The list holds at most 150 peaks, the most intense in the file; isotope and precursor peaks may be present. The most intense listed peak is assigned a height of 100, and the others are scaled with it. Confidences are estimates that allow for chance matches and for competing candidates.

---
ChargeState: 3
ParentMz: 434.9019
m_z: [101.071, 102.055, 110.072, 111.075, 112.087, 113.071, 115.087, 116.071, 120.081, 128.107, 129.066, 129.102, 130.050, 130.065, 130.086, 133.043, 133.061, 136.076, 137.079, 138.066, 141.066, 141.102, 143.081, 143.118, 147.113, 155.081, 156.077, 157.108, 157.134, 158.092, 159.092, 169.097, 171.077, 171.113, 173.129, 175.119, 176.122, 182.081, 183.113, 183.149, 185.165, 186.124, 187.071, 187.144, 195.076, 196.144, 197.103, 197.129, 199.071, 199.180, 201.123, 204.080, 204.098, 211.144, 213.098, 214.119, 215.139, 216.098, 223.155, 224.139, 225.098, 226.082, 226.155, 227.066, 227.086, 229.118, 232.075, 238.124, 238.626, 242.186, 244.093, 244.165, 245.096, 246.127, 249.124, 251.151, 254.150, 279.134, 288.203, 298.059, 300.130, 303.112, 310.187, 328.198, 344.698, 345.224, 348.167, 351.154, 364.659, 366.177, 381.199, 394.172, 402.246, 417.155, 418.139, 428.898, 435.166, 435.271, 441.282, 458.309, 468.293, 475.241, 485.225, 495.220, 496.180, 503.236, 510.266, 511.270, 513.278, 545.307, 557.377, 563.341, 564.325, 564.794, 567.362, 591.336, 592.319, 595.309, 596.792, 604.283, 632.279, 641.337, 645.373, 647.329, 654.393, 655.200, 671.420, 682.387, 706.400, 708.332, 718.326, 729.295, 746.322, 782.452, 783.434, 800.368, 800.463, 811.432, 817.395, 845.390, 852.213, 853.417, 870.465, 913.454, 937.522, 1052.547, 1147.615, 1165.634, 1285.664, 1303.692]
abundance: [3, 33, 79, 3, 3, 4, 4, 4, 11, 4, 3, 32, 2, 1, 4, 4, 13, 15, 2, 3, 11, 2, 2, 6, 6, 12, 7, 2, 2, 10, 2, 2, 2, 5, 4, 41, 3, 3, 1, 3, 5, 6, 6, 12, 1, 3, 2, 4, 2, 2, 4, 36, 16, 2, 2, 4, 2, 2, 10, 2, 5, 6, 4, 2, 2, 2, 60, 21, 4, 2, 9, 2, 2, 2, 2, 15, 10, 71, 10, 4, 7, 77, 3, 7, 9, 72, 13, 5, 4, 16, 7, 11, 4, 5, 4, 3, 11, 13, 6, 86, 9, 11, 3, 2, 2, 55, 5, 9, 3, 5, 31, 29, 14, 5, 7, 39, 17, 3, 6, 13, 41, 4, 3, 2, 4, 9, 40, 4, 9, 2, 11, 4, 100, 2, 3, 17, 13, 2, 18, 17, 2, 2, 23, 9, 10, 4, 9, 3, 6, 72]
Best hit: HLDHENVIGLR
How sure: 99%
Could also be: n/a
Error: -0.1 ppm
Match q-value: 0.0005
Residues whose order the peaks leave open: none
Fragment matches:
102.06,imm(E)
110.07,imm(H)
111.08,imm(H) 13C
112.09,imm(R-NH3)
143.12,int(IG-CO)
157.11,y1-H2O
158.09,y1-NH3
171.11,int(IG)
175.12,y1
176.12,y1 13C
186.12,int(NV-CO)
201.12,int(LD-CO)
214.12,int(NV)
216.10,int(EN-CO)
223.16,a2
226.08,int(EN-H2O)
227.09,int(EN-H2O) 13C
229.12,int(LD)
244.09,int(EN)
245.10,int(EN) 13C
251.15,b2
288.20,y2
328.20,y3-NH3
345.22,y3
348.17,b3-H2O
364.66,b6-H2O++
366.18,b3
428.90,p-H2O+++
441.28,y4-NH3
458.31,y4
475.24,a4
485.23,b4-H2O
495.22,int(LDHE)
496.18,int(DHEN)
503.24,b4
557.38,y5
564.79,b10++
604.28,a5
632.28,b5
654.39,y6-NH3
671.42,y6
718.33,a6
729.30,b6-NH3
746.32,b6
782.45,y7-H2O
783.43,y7-NH3
800.46,y7
817.40,a7
845.39,b7
937.52,y8
1052.55,y9
1147.62,y10-H2O
1165.63,y10

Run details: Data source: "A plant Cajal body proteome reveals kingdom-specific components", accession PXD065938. Sample from Nicotiana benthamiana. Protease for the digest: trypsin. Peaks come from MaxQuant's processed lists, in which most multiply charged fragments are given as 1+.